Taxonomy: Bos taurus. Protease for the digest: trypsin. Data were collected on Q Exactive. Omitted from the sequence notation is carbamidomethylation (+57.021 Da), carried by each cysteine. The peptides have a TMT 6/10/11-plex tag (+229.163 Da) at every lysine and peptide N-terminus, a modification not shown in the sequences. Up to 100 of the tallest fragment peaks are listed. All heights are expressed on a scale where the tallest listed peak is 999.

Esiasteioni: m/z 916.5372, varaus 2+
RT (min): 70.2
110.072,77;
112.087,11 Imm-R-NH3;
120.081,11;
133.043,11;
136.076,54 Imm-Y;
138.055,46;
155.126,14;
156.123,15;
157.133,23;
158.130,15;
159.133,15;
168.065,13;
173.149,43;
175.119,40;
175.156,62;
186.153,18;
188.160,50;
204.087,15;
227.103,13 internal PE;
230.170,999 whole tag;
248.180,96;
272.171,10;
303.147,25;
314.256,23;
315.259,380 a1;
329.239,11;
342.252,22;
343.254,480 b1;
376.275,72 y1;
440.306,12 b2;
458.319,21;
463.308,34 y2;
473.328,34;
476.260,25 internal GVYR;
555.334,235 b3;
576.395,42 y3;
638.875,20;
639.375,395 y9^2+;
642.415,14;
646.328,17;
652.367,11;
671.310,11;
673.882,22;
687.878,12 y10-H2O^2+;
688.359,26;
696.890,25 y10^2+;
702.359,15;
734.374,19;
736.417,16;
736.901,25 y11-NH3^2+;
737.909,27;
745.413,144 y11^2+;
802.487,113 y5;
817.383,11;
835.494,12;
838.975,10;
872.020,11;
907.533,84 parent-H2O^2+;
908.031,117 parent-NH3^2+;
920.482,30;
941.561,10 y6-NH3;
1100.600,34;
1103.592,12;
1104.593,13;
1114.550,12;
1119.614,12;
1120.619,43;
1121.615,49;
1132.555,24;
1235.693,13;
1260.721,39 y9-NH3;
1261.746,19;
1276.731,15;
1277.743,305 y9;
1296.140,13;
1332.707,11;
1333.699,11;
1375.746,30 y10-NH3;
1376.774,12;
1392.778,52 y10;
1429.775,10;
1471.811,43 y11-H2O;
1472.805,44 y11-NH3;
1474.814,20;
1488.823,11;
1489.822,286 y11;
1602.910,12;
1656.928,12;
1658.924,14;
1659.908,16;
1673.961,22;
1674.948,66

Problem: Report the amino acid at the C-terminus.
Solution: Lysine, i.e. K.

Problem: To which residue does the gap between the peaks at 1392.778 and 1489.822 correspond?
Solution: Spacing 97.044 -> proline (P), residue mass 97.053.

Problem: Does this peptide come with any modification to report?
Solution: Yes, as follows: deamidation on N3.

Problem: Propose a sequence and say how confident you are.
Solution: IPN(+0.98)GVYRPELSK
Posterior probability: 99%
Alternative assignments: nothing close

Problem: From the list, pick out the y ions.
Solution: y1, y2, y3, y5, y9, y10 and y11.

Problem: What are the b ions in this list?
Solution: b1, b2 and b3.